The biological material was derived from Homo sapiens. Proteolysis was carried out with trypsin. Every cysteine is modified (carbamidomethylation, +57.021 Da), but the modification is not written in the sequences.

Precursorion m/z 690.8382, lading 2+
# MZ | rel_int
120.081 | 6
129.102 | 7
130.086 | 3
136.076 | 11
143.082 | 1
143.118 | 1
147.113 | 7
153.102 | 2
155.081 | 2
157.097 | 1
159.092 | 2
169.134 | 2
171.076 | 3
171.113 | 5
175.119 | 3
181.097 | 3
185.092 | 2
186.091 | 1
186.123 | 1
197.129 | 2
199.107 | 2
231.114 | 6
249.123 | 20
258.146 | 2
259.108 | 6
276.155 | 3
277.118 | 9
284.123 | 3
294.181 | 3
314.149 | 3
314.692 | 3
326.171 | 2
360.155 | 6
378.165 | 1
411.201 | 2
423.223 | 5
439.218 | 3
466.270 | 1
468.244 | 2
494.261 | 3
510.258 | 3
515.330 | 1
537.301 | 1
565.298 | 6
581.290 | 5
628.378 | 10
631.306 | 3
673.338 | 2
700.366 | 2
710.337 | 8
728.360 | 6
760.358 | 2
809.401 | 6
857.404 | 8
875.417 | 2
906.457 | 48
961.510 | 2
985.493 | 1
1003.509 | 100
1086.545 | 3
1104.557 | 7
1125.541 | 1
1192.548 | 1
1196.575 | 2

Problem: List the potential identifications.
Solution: EFTPPVQ[+0.9840]AAYQ[+0.9840]K (confidence 99%)

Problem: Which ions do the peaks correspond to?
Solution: y1 (147.11), y2 (276.16), y3 (439.22), y4 (510.26), y5 (581.29), y6 (710.34), y7 (809.40), y8 (906.46), y9 (1003.51), y10 (1104.56), b2 (277.12), b3 (378.17), y1-H2O (129.10), y1-NH3 (130.09), y2-H2O (258.15), y10-H2O (1086.55), b2-H2O (259.11), b3-H2O (360.16), a2 (249.12), int(AA) (143.08), int(PV-CO) (169.13), int(TP-CO) (171.11), int(TP-H2O) (181.10), int(PV) (197.13), int(TP) (199.11), int(PPV) (294.18), int(PVQ[+0.9840]) (326.17), int(PPVQ[+0.9840]) (423.22), int(PVQ[+0.9840]AA) (468.24), int(PPVQ[+0.9840]A) (494.26), int(PPVQ[+0.9840]AA) (565.30), int(PVQ[+0.9840]AAY) (631.31), imm F (120.08), imm Y (136.08)